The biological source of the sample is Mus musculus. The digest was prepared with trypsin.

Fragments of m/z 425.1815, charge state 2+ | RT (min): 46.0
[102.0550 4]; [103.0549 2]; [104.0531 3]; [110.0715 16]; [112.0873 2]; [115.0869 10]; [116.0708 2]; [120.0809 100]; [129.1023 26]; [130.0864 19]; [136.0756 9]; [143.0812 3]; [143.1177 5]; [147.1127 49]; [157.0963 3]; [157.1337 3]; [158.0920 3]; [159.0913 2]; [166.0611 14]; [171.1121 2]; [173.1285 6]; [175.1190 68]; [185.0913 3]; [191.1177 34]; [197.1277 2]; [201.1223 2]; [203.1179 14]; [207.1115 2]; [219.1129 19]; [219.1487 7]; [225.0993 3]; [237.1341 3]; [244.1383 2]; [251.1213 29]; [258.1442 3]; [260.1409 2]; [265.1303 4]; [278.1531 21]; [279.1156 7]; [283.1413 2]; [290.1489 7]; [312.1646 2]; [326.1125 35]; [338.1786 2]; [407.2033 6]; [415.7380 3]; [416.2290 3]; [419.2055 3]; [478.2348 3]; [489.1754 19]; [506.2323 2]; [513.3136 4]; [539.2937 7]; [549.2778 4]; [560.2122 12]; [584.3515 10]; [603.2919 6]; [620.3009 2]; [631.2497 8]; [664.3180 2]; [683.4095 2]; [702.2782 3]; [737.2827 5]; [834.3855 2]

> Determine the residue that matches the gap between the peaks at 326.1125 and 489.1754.
Observed difference: 163.0629. Matching residue: tyrosine (Y). Residue mass: 163.0633.

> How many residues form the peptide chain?
Peptide length = 7 residues.

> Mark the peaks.
y1 +R = 175.12, y2 +C(triox) = 326.11, y3 +Y = 489.18, y4 +A = 560.21, y5 +A = 631.25, b2 +FA = 219.11, b3 +A = 290.15, y1-NH3 = 158.09, a2 = 191.12, int. AA-CO = 115.09, int. AA = 143.08, immonium R-NH3 = 112.09, immonium F = 120.08, immonium Y = 136.08

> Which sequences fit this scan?
FAAAYC(triox)R
Assignment confidence: 90%

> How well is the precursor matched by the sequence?
From the calculated m/z, 425.1816, an error of -0.3 ppm follows.